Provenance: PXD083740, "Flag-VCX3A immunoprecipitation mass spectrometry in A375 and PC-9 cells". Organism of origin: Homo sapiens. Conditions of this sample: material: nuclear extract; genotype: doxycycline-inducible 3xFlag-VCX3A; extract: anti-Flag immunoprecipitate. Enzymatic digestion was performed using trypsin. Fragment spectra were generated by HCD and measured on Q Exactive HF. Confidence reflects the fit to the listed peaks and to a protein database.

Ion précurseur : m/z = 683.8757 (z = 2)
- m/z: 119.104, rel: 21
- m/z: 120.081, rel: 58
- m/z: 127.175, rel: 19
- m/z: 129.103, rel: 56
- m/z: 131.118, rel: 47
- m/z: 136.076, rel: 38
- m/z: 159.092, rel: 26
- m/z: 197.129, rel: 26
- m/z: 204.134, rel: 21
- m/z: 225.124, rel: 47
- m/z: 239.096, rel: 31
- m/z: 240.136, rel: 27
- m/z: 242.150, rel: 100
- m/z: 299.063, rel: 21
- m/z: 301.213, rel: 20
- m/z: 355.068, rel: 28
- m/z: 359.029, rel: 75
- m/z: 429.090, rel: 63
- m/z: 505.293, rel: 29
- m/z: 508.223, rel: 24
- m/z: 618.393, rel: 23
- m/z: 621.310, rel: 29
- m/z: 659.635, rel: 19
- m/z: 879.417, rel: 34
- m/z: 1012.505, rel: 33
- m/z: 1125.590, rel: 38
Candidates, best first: {"LQLCYQLTTVGK": "almost certain"}
Monoisotopic mass: 1365.7326 Da; Precursor mass error: +3.1 ppm; Protein's organism: Homo sapiens; Neutral mass: 1365.737 Da
Matched peaks: 242.150 [b2], 129.103 [y1-H2O], 225.124 [b2-NH3], 1125.590 [y10], 136.076 [immonium Y], 1012.505 [y9], 621.310 [b5], 505.293 [y5], 508.223 [internal-QLCY], 618.393 [y6], 204.134 [y2]